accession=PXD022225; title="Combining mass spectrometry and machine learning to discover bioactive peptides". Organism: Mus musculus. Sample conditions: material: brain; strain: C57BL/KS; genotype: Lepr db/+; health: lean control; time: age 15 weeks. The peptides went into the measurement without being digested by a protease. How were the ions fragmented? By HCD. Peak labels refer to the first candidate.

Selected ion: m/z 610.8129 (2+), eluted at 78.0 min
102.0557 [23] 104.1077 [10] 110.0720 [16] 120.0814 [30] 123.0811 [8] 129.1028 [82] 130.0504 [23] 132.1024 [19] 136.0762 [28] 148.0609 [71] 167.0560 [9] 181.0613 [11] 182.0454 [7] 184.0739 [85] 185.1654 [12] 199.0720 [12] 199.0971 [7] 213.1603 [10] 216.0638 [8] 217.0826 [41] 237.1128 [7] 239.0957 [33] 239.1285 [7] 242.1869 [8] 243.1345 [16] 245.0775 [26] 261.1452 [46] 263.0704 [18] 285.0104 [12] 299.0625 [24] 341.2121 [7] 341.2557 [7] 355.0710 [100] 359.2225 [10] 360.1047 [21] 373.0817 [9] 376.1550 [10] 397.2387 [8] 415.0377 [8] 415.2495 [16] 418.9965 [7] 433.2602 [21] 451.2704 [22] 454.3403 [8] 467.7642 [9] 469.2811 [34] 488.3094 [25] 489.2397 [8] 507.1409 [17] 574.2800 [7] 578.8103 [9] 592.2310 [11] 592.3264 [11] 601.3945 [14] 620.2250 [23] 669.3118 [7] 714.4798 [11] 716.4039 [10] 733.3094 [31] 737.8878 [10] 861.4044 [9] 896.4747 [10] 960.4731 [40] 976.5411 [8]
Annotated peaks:
148.0609  y1 +E
261.1452  y2 +L
488.3094  y4 +KV
601.3945  y5 +L
714.4798  y6 +L
976.5411  y8 +DM(+15.99)
245.0775  b2 +DE
360.1047  b3 +D
507.1409  b4 +M(+15.99)
620.2250  b5 +L
733.3094  b6 +L
861.4044  b7 +K
960.4731  b8 +V
130.0504  y1-H2O
243.1345  y2-H2O
669.3118  b6-CH4SO
896.4747  b8-CH4SO
217.0826  a2
592.2310  a5
578.8103  p-CH4SO++
341.2557  LKV internal
376.1550  DM(+15.99)L internal
454.3403  LLKV internal
489.2397  DM(+15.99)LL internal
102.0557  E immonium
First choice: DEDM(+15.99)LLKVLE
Certainty: secure
Not ruled out: none in contention
Chemical formula: C52H89N11O20S; Monoisotopic mass: 1219.6006 Da; Cleavages seen: 8 of 9; Taxon: Mus musculus; Observed mass: 1219.611 Da; Residues whose order the peaks leave open: D1-E2